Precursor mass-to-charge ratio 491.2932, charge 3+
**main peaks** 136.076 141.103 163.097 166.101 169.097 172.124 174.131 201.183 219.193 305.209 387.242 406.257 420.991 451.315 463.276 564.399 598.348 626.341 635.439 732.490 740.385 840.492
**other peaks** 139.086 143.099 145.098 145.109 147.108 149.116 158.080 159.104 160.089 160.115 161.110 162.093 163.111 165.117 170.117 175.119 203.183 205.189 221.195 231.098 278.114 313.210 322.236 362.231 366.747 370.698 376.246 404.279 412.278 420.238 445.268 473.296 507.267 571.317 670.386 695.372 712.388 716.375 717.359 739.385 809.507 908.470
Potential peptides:
* [iTRAQ8plex]-TGYNPALK[iTRAQ8plex] (99%)
Modified residues: an iTRAQ 8-plex tag on the N-terminus and an iTRAQ 8-plex tag on K8
Molecular formula: C53[13C]14H110N16[15N]2O18
Monoisotopic mass: 1470.8656 Da
Share of listed intensity explained: 52%
Cleavages seen: 7 of 7
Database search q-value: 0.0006
Precursor neutral mass: 1470.858 Da
Residues the ladder does not order: none
Annotated peaks: imm(Y) at 136.076, PA-CO internal at 141.103, PA internal at 169.097, YN internal at 278.114, intact tag at 305.209, y4(2+) at 366.747, b1 at 406.257, b2-H2O at 445.268, y1 at 451.315, b2 at 463.276, y2 at 564.399, a3 at 598.348, b3 at 626.341, y3 at 635.439, a4 at 712.388, y4 at 732.490, b4 at 740.385, b6 at 908.470

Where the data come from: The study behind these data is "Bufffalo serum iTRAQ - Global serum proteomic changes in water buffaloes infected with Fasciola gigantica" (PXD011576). The sample was sourced from Bos taurus. The sample: material: serum; extract: abundant protein depletion (ProteoMiner), tryptic peptides. Protein digestion was performed with trypsin. Run on LTQ Orbitrap, fragmented with HCD.